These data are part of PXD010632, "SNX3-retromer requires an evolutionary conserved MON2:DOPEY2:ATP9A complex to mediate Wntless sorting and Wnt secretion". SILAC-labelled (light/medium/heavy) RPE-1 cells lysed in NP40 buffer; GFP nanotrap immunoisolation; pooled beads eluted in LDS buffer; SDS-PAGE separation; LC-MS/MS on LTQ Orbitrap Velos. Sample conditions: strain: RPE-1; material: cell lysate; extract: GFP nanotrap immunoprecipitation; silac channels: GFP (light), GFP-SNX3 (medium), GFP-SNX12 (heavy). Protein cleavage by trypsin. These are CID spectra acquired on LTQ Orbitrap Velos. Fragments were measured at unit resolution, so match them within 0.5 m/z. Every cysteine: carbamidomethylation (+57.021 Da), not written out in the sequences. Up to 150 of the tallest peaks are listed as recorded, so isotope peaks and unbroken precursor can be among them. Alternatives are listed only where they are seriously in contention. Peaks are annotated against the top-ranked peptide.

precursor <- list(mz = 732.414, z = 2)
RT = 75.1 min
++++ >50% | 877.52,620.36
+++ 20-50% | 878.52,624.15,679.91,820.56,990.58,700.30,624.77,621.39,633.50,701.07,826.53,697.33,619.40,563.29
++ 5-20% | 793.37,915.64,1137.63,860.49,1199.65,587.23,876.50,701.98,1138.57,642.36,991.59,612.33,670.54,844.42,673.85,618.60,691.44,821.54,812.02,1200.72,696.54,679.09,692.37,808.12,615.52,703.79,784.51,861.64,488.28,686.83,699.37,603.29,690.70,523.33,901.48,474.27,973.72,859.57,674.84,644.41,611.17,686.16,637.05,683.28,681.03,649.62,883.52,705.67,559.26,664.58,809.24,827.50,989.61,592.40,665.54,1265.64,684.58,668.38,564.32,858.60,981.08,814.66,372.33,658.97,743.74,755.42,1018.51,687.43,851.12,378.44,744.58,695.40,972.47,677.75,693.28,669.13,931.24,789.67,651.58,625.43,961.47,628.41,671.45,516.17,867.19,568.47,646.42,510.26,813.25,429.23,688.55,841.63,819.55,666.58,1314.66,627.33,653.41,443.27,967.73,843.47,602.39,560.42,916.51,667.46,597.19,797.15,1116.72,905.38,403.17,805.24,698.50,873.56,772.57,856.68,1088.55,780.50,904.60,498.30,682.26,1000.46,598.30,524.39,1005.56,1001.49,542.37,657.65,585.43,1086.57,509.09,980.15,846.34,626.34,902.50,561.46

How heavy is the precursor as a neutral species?
1462.813 Da, the result of (m/z minus 1.00728) times 2.

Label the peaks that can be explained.
b4+ at 474.27, y4-H2O+ at 488.28, a5+ at 559.26, y5+ at 563.29, y5+ M+1 at 564.32, b5+ at 587.23, y6-H2O+ at 602.39, y6-NH3+ at 603.29, y6+ at 620.36, y6+ M+1 at 621.39, b6-NH3+ at 627.33, y12++ at 633.50, b6+ at 644.41, y8+ at 820.56, y8+ M+1 at 821.54, b8-H2O+ at 826.53, b8-H2O+ M+1 at 827.50, b8+ at 844.42, y9-NH3+ at 860.49, y9-NH3+ M+1 at 861.64, y9+ at 877.52, y9+ M+1 at 878.52, b9-H2O+ at 883.52, b9+ at 901.48, b9+ M+1 at 902.50, y10+ at 990.58, y10+ M+1 at 991.59, b11+ at 1086.57, y11+ at 1137.63, y11+ M+1 at 1138.57, b12+ at 1199.65, b12+ M+1 at 1200.72, y12+ at 1265.64

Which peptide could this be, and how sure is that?
- VVQM[+15.9949]LGSLGGQINK[+4.0251] (0.99)

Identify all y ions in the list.
y5, y6, y8, y9, y10, y11 and y12.

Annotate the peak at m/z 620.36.
The annotation at m/z 620.36 is y6+, which stands for the last 6 residues (GGQINK), charge 1+.

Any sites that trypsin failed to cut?
None were missed.